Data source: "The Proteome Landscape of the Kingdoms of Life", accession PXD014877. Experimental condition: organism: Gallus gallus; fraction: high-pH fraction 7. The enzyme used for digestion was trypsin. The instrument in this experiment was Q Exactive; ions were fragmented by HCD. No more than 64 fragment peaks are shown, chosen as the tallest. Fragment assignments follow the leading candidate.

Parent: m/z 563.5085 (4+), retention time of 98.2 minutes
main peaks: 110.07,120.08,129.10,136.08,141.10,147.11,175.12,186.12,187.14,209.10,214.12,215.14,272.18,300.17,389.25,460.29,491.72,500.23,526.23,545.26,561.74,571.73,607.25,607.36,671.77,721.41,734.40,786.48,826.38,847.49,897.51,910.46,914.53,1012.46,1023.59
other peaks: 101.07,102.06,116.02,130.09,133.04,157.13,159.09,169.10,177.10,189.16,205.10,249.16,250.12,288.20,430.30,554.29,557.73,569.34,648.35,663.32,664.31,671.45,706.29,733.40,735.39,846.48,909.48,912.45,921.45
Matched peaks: 175.12 [y1 +R], 288.20 [y2 +I], 389.25 [y3 +T], 460.29 [y4 +A], 607.36 [y5 +F], 721.41 [y6 +N], 909.48 [y8 +ST], 209.10 [b2 +HA], 491.72 [b9++], 571.73 [b10++ +C[Carbamidomethyl]], 607.25 [b11++ +A], 671.77 [b12++ +E], 186.12 [y3-H2O++], 706.29 [b13-H2O++], 102.06 [Imm-E], 110.07 [Imm-H], 120.08 [Imm-F], 133.04 [Imm-C(cam)]
Sequences that fit: {"HAGFNHGFNC[Carbamidomethyl]AESTNFATIR": "50%", "HAGFNHGFNC[Carbamidomethyl]AESTNFATLR": "50%"}
Observed mass: 2250.005 Da